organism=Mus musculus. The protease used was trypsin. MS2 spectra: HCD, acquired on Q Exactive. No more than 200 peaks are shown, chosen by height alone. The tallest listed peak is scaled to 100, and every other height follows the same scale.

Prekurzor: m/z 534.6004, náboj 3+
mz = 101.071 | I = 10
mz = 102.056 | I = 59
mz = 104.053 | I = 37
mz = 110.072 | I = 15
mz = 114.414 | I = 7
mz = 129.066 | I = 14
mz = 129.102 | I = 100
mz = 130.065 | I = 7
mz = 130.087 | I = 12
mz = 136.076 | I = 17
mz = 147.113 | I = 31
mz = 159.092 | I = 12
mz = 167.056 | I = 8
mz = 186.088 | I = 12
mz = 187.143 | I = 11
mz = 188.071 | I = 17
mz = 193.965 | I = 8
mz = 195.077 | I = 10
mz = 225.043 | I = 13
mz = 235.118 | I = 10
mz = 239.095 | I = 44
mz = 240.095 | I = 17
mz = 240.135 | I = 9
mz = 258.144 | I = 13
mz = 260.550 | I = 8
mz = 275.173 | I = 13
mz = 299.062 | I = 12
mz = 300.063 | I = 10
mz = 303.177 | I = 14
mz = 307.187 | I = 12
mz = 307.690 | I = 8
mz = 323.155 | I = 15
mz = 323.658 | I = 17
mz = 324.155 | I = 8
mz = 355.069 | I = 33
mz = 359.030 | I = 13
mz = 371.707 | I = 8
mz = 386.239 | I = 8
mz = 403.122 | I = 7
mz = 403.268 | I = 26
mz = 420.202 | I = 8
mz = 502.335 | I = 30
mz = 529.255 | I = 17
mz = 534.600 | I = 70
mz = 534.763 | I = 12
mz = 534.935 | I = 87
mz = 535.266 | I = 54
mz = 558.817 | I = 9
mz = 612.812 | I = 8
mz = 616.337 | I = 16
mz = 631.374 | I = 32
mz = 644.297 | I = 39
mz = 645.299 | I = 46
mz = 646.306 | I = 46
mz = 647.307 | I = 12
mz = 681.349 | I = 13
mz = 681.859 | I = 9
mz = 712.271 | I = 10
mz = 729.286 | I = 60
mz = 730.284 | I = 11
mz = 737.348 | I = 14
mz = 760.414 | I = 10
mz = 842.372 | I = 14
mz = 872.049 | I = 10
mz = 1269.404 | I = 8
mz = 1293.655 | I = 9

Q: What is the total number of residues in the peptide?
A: 13 residues in total.

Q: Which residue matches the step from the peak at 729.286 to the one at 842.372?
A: The step is 113.086; leucine or isoleucine (L/I) has residue mass 113.084 and matches it.

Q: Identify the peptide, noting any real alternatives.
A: {"[-17.0265]-QEMNKDLEEVKQK": "99%"}

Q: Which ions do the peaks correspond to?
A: 129.102 is y1-H2O, 534.935 is p^3 iso1, 534.600 is p^3, 729.286 is b6, 102.056 is immonium E, 535.266 is p^3 iso2, 104.053 is immonium M, 631.374 is y5, 147.113 is y1, 502.335 is y4, 403.268 is y3, 842.372 is b7, 258.144 is y2-NH3, 275.173 is y2, 681.349 is y11^2, 307.187 is y5-H2O^2, 130.087 is y1-NH3, 730.284 is b6 iso1, 712.271 is b6-NH3, 101.071 is immonium Q, 760.414 is y6, 558.817 is y9^2, 307.690 is y5-H2O^2 iso1, 386.239 is y3-NH3, 371.707 is y6-H2O^2

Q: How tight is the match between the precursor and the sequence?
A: The computed m/z is 534.5995; the error is therefore +1.7 ppm.

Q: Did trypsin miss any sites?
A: Missed sites: 2, after K5 and K11.

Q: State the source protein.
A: Apolipoprotein A-I (Apoa1, Q00623), residues 107 to 119.

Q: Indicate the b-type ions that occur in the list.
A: b6 and b7.